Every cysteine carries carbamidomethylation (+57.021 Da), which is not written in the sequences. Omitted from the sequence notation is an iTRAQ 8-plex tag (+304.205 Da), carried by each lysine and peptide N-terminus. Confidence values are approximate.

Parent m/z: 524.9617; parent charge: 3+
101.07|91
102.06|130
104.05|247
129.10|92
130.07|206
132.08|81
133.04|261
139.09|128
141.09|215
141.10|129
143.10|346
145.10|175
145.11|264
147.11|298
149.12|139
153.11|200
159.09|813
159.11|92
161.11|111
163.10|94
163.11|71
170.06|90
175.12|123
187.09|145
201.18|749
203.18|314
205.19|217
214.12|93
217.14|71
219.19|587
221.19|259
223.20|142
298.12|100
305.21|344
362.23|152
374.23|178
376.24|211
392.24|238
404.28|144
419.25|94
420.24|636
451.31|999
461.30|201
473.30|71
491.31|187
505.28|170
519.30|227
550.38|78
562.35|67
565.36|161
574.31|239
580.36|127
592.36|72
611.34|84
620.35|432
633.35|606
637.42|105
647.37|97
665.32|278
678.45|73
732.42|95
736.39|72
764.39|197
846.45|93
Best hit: AECVMLNK (0.99)
Precursor mass error: +0.5 ppm; Matched intensity: 23%; Bond coverage: 7 of 7; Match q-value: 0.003; Protein's organism: Microcystis aeruginosa
Peak assignments:
- y_1, 451.31
- tag ion, 305.21
- b_3, 665.32
- immonium C(cam), 133.04
- immonium M, 104.05
- b_1, 376.24
- b_4, 764.39
- b_2, 505.28
- y_2, 565.36
- immonium E, 102.06
- y_3, 678.45
- a_4, 736.39

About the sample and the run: The sample was obtained from Microcystis aeruginosa. Sample conditions: strain: FACHB-905; material: cells; medium: BG-11 with varied phosphorus; time: 7 days; mixed conditions: phosphorus 5.4 mg/L (2 replicates), 0.054 mg/L (3 replicates), 0 mg/L (3 replicates); fraction: SCX fraction 8. The protease used was trypsin. Run on Q Exactive HF, fragmented with HCD.